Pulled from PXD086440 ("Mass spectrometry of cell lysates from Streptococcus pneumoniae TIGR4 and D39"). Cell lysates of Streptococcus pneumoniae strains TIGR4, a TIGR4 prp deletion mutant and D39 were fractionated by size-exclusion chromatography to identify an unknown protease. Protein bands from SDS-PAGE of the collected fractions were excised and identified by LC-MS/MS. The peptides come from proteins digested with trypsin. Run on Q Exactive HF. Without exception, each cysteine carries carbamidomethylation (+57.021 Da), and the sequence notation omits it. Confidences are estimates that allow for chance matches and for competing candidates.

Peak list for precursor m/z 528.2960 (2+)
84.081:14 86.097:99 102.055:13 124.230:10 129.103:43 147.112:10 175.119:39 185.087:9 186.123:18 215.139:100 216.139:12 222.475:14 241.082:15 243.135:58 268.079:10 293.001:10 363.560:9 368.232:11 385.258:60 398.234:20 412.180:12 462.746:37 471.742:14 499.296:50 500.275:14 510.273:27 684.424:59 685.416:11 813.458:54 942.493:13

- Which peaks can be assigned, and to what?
  y1 at 175.12 | y3 at 385.26 | y4 at 499.30 | y6 at 684.42 | y7 at 813.46 | y8 at 942.49 | b2 at 243.14 | y3-NH3 at 368.23 | y7-H2O^2+ at 398.23 | y8-H2O^2+ at 462.75 | a2 at 215.14 | internal GK at 186.12 | Imm-K-NH3 at 84.08 | Imm-L/I at 86.10 | Imm-E at 102.06

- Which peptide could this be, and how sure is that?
  LEEGKNPIR
Conf.: 0.99
Other contenders: none in contention

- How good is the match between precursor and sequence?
  From the calculated m/z, 528.2958, an error of +0.3 ppm follows.

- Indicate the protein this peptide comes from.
  Riboflavin biosynthesis protein RibD (ribD, A0A0H2ZLX4, Streptococcus pneumoniae), residues 208 to 216.

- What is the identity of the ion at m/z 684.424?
  The peak at m/z 684.424 is y6: the last 6 residues (GKNPIR), charge 1+.